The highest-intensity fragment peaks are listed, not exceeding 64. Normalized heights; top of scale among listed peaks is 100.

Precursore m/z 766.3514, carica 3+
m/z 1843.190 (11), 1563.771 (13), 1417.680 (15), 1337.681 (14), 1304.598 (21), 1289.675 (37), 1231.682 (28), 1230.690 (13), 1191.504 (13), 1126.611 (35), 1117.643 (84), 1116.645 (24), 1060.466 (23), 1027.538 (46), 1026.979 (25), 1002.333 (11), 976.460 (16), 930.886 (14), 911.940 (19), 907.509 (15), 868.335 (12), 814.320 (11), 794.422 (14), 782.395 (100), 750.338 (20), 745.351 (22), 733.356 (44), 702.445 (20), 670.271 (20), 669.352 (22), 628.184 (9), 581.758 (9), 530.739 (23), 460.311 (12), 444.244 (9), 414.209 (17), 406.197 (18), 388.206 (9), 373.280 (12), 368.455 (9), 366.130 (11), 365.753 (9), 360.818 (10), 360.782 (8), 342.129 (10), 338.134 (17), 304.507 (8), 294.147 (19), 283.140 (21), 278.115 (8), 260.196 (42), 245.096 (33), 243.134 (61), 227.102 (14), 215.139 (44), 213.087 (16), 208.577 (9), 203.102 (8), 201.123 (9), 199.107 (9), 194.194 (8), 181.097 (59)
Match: M[+15.9949]PTESGDPEADAQRYEMLLK (high)
Formula: C96H153N25O36S2
Intensity explained: 29%
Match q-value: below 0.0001
Protein match: 6-phosphogluconolactonase (pgl, Q8KBB8)
Location: 131-150
Taxon: Chlorobaculum tepidum
Precursor neutral mass: 2296.032 Da
Order taken from the database: M1-P2, S5-D7, P8-E9, A10-M17, L19-K20
Fragment matches: y(2) 260.196, y(3) 373.280, y(11) 1337.681, y(11)²⁺ 669.352, y(13) 1563.771, y(13)²⁺ 782.395, y(16)²⁺ 911.940, y(17)²⁺ 976.460, y(18)²⁺ 1026.979, b(2) 245.096, b(2)-CH4SO 181.097, b(7)-CH4SO 670.271, int. DPE 342.129

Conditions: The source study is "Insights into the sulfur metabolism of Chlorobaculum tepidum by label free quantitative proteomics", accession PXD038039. The analysed material came from Chlorobaculum tepidum TLS. The sample: material: whole cell lysate; time: 20 hours post incubation. Enzyme: trypsin. The technique used to fragment the peptides was HCD.